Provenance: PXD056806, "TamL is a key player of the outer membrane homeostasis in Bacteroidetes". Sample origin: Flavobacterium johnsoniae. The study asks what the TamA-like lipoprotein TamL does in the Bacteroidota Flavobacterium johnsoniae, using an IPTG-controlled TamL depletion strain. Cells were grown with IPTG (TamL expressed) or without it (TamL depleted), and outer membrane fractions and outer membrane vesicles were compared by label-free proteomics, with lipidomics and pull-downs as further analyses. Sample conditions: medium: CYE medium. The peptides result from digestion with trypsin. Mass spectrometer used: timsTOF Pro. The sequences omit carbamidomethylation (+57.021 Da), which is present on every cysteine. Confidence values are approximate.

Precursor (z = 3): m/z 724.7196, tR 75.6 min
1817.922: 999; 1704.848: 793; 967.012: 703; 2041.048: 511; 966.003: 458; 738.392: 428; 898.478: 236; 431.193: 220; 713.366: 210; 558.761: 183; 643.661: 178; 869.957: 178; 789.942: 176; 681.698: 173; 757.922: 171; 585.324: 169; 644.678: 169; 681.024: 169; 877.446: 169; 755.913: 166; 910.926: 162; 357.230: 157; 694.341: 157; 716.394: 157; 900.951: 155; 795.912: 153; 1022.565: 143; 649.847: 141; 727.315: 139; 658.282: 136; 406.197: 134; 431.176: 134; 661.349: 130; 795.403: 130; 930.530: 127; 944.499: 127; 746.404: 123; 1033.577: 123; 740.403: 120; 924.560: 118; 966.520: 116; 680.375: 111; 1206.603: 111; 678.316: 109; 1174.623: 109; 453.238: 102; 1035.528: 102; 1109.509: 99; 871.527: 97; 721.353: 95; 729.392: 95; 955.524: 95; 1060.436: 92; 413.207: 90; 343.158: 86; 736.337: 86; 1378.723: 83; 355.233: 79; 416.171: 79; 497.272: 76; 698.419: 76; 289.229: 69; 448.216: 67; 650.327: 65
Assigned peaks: [(713.366, "y5"), (898.478, "y7 +GK"), (1174.623, "y9 +YI"), (661.349, "y10++ +F"), (1378.723, "y11 +G"), (738.392, "y12++ +P"), (795.403, "y13++ +N"), (1704.848, "y14 +D"), (1817.922, "y15 +I"), (966.003, "y16++ +I"), (355.233, "b3 +LQI"), (497.272, "y8-H2O++"), (729.392, "y12-H2O++"), (900.951, "y15-NH3++"), (2041.048, "y17-H2O")]
Top hit: LQIIDNPGFYIGKEYFVR [0.99]
Modifications: none
Elemental formula: C104H154N24O27
Matched intensity: 39%
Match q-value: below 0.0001
Source protein: non-specific protein-tyrosine kinase (wzc, A5FN22)
Protein positions: 206-223
Species: Flavobacterium johnsoniae
Order taken from the database: L1-Q2, Y10-I11, G12-K13, E14-R18